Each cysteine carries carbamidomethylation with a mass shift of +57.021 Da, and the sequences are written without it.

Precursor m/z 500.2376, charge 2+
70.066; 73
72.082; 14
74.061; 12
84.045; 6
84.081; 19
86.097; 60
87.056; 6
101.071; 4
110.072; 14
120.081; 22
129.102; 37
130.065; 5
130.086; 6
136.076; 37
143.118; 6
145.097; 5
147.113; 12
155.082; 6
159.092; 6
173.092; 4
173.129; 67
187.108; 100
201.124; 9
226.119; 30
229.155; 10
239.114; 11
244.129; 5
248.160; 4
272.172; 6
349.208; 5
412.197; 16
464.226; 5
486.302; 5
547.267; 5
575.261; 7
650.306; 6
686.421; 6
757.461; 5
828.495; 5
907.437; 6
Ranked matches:
- THPQWYPA (confidence 95%)
Error: -0.4 ppm | Explained intensity: 45% | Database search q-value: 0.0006 | Precursor neutral mass: 998.461 Da | Peptide ends: one end was not made by the enzyme
What each peak is:
70.066; 73 <imm(P)>
72.082; 14 <none>
74.061; 12 <a1>
84.045; 6 <imm(Q-NH3)>
84.081; 19 <none>
86.097; 60 <none>
87.056; 6 <none>
101.071; 4 <imm(Q)>
110.072; 14 <imm(H)>
120.081; 22 <none>
129.102; 37 <none>
130.065; 5 <none>
130.086; 6 <none>
136.076; 37 <imm(Y)>
143.118; 6 <none>
145.097; 5 <none>
147.113; 12 <none>
155.082; 6 <none>
159.092; 6 <imm(W)>
173.092; 4 <none>
173.129; 67 <none>
187.108; 100 <y2>
201.124; 9 <none>
226.119; 30 <none>
229.155; 10 <none>
239.114; 11 <b2>
244.129; 5 <none>
248.160; 4 <none>
272.172; 6 <none>
349.208; 5 <none>
412.197; 16 <internal PQW>
464.226; 5 <b4>
486.302; 5 <none>
547.267; 5 <none>
575.261; 7 <internal PQWY>
650.306; 6 <b5>
686.421; 6 <none>
757.461; 5 <none>
828.495; 5 <none>
907.437; 6 <none>

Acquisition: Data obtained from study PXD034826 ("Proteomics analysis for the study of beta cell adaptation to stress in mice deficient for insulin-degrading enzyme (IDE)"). The sample was obtained from Mus musculus. Conditions of this sample: strain: NOD; material: pancreatic islets. The digest was prepared with trypsin. The experiment used timsTOF as its mass spectrometer. Multiply charged fragments may be listed at their singly charged m/z, since the data were charge-deconvoluted.